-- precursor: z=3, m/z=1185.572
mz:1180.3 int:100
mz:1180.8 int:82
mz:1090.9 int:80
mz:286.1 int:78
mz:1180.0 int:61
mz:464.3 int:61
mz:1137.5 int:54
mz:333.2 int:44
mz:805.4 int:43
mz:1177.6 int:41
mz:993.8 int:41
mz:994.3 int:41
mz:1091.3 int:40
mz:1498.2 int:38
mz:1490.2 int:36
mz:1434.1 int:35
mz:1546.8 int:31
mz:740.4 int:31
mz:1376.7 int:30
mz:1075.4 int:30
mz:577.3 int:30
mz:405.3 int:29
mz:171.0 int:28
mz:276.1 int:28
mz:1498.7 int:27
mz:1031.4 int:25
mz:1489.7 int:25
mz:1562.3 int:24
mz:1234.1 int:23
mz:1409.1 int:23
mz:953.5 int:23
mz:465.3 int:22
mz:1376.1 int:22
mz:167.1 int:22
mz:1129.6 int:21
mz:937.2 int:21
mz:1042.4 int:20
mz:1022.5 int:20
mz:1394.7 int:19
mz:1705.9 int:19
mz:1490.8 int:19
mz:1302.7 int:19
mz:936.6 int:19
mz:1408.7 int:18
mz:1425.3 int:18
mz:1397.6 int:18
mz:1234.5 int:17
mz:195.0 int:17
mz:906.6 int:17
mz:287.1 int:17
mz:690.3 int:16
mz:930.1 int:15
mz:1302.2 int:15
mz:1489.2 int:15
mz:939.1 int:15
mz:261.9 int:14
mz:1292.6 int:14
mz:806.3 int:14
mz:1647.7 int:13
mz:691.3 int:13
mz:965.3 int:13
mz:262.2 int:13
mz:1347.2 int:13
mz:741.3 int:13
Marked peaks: 262.2: y2, 333.2: y3, 167.1: y3++, 464.3: y4, 577.3: y5, 740.4: y6, 953.5: y8, 1234.5: y10, 1234.1: y20++, 1347.2: y22++, 1376.1: y23++, 1498.2: y25++, 1090.9: y27+++, 171.0: b2, 286.1: b3, 690.3: b6, 805.4: b7, 965.3: b17++, 1022.5: b18++, 1408.7: b24++, 939.1: b24+++, 1490.2: b25++, 993.8: b25+++, 1031.4: b26+++, 1647.7: b28++, 1292.6: b22-H2O++, 465.3: y4 M+1, 741.3: y6 M+1, 806.3: b7 M+1
Top hit: GIDFKEDGNILGHKLEYNYNSH[+57.0215]NVYIMADK
Assignment confidence: outside chance, 25%
Not ruled out: GIDFKEDGNILGH[+57.0215]KLEYNYNSHNVYIMADK (outside chance, 15%); GIDFKEDGNILGHK[+57.0215]LEYNYNSHNVYIMADK (outside chance, 15%)
Localization is not certain.

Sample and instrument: Sample organism: Arabidopsis thaliana. Recorded for this sample: material: seedlings (2-week-old); extract: anti-GFP immunoprecipitate. The digesting enzyme was trypsin. These spectra were measured on Orbitrap Fusion. Expect fragment mass errors of up to 0.5 m/z.